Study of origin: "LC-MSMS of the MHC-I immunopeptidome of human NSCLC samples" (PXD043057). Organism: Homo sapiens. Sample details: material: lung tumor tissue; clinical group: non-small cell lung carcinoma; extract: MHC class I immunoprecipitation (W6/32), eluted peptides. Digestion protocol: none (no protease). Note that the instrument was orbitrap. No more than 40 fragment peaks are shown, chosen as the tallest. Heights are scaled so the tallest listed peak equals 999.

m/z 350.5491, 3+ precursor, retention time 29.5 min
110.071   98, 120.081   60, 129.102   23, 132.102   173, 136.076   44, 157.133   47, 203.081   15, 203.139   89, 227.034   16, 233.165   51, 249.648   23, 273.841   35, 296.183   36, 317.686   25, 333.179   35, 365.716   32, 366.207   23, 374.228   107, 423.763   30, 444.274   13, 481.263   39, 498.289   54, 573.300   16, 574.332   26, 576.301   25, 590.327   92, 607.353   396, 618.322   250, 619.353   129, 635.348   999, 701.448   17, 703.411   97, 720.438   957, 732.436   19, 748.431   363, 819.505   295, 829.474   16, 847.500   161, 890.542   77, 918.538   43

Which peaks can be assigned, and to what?
110.071 immonium H
132.102 y1
203.139 y2
249.648 b4^2
296.183 b2-NH3
365.716 b6-H2O^2
366.207 b6-NH3^2
481.263 b4-NH3
498.289 b4
607.353 a5
618.322 b5-NH3
635.348 b5
720.438 a6
748.431 b6
819.505 a7
847.500 b7
890.542 a8
918.538 b8

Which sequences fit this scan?
RRQGHIVAI
Probability correct: 0.99

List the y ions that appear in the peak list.
y1 and y2.

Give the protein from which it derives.
Dehydrogenase/reductase SDR family member 7B (DHRS7B, Q6IAN0), residues 184 to 192.